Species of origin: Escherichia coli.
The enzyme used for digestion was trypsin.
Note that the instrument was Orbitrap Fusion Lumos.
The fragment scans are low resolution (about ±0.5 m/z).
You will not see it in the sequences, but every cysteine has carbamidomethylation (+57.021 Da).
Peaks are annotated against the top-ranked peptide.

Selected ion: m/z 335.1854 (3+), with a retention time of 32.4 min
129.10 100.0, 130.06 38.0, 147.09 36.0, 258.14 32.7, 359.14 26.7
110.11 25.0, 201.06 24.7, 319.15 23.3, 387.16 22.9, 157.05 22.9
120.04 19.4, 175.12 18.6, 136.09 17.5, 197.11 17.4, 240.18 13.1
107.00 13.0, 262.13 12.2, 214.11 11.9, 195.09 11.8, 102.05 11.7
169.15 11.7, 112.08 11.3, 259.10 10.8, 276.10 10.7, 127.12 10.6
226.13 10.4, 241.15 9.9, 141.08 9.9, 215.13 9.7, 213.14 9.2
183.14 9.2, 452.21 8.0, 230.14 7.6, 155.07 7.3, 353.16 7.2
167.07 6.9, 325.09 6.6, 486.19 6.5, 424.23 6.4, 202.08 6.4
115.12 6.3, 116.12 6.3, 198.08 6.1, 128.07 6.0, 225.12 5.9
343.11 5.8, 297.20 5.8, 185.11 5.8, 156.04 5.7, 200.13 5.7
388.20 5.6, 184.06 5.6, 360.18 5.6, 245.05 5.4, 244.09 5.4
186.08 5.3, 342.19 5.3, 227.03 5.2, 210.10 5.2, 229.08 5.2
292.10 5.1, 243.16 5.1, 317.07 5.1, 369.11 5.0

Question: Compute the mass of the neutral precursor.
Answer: It is 1002.534 Da, since (m/z − 1.00728) × 3 gives that value.

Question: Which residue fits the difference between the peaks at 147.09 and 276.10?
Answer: Observed difference: 129.01. Matching residue: glutamate (E). Residue mass: 129.04.

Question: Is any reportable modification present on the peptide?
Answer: No modifications to list.

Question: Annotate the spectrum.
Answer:
- a1 or y1-H2O, 129.10
- y1, 147.09
- b2, 258.14
- a3, 359.14
- b3, 387.16
- b2-H2O, 240.18
- y2, 276.10
- a2, 230.14
- b3 iso1, 388.20

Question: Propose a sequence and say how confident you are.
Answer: {"RTELDIEK": "probable, 85%", "something else": "unlikely, 15%"}

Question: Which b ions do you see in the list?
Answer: b2 and b3.

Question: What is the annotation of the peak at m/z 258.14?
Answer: The ion b2 accounts for m/z 258.14: the first 2 residues (RT), charge 1+.